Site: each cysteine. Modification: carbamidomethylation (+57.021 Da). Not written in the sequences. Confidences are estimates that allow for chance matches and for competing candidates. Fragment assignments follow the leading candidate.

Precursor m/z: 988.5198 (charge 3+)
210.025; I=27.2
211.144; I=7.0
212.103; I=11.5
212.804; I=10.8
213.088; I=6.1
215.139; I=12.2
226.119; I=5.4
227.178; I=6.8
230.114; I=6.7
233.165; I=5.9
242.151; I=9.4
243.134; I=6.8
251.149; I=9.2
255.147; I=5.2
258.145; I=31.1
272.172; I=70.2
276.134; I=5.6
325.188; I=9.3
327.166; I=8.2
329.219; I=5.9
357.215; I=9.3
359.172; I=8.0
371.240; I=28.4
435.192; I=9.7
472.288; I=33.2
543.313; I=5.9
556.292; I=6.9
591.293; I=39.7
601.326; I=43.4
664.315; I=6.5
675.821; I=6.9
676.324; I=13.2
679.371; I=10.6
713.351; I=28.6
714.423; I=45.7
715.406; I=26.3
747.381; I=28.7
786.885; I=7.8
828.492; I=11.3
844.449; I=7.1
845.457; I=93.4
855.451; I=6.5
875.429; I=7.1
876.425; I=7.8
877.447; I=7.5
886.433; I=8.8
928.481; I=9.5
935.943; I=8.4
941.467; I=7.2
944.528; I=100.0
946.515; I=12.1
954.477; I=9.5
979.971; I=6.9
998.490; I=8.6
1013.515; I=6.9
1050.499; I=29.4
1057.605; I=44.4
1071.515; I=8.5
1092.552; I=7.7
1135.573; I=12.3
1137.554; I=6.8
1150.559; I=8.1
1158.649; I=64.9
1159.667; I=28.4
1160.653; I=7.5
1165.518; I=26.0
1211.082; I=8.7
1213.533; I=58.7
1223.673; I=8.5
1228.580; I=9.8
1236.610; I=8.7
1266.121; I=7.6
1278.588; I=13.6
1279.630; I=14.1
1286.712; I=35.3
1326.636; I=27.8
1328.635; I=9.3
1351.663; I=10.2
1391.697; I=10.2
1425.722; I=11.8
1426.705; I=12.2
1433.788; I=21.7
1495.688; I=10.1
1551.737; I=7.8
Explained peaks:
272.172,y2
371.240,y3
472.288,y4
601.326,y5
714.423,y6
845.457,y7
944.528,y8
1057.605,y9
1158.649,y10
1286.712,y11
1433.788,y12
258.145,b3
357.215,b4
715.406,b8
828.492,b9
255.147,y2-NH3
329.219,a4
212.103,internal QT-H2O
215.139,internal TL
227.178,internal LI
230.114,internal QT
242.151,internal IQ
243.134,internal LE
276.134,internal FQ
Sequence: TGVVSTGLIQNGDWTFQTLVMLETVPR at M+1
Confidence: 0.85
Close rivals: n/a
Modified residues: none; Formula: C132H212N34O41S; Matched intensity: 50%; Backbone bonds with an ion: 15 of 26

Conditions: Taxonomy: Homo sapiens. Conditions of this sample: material: lung tissue; clinical group: adjacent non-malignant lung tissue; method: nanoLC-MS/MS, Q Exactive Plus, data-dependent, label-free. Fragmentation | HCD.